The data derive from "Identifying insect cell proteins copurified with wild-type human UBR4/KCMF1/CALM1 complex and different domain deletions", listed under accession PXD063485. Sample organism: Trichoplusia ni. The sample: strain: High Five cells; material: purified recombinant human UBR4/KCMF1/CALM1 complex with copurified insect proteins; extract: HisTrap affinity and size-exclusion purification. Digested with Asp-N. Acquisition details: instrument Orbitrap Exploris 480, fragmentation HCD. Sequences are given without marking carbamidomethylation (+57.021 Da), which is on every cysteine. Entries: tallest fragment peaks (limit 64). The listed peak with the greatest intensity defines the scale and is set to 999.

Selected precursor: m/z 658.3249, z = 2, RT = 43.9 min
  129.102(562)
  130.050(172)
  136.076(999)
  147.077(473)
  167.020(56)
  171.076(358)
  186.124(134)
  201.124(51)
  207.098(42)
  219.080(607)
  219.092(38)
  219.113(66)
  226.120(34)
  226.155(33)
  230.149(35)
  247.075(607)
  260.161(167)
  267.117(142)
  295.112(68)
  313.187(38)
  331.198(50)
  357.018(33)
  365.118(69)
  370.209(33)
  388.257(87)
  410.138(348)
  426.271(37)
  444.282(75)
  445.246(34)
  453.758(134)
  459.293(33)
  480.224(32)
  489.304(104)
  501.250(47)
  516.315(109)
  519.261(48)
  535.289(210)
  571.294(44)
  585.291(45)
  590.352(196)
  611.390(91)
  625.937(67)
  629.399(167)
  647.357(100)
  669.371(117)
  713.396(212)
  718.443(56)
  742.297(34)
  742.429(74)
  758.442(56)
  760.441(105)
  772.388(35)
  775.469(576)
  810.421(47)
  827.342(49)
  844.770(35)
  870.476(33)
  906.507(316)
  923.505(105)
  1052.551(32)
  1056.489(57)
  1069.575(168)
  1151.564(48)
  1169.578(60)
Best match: DMYMGKTTKLQ
Estimated probability: 99%
Alternatives: -
Chemical formula: C56H94N14O18S2
Explained intensity: 68%
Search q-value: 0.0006
Neutral mass: 1314.635 Da
Specificity: one end was not made by the enzyme
Annotation:
  136.076 imm Y
  219.080 a2+
  247.075 b2+
  775.469 y7+
  147.077 y1+
  410.138 b3+
  906.507 y8+
  535.289 y9++
  590.352 y5+
  130.050 y1-NH3+
  1069.575 y9+
  260.161 y2+
  267.117 int. MY-CO
  186.124 int. GK
  453.758 y8++
  489.304 y4+
  388.257 y3+
  444.282 int. TTKL
  295.112 int. MY
  1169.578 b10+
  1056.489 b9+
  718.443 y6+
  758.442 y7-NH3+
  331.198 int. KTT
  827.342 b7+
  1151.564 b10-H2O+
  585.291 b10++
  313.187 int. KTT-H2O
  230.149 int. KT
  445.246 y8-NH3++
  459.293 int. KTTK
  1052.551 y9-NH3+